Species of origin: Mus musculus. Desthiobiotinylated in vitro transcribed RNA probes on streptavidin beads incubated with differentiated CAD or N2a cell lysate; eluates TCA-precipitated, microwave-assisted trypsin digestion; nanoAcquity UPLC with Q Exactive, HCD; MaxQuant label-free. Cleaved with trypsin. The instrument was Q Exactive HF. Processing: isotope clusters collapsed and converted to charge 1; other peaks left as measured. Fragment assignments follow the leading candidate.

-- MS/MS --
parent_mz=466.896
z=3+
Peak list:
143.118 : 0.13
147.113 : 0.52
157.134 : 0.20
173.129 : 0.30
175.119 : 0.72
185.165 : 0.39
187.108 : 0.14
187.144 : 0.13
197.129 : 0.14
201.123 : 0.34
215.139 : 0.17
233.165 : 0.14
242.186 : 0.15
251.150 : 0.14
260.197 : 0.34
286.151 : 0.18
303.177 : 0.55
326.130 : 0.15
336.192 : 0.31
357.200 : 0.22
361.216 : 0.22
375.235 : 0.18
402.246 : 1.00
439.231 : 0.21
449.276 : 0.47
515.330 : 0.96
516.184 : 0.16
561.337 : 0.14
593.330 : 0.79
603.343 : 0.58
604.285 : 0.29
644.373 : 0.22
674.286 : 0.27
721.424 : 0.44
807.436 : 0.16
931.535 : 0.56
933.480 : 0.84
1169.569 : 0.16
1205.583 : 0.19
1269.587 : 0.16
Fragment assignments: 175.12 = y1, 303.18 = y2, 402.25 = y3, 515.33 = y4, 644.37 = y5, 807.44 = y6, 286.15 = y2-NH3, 1169.57 = y9-H2O
Sequences that fit:
1. NPQHDYELVQR - confident, 99%
Monoisotopic mass: 1397.6688 Da | Cleavages seen: 6 of 10 | Species: Mus musculus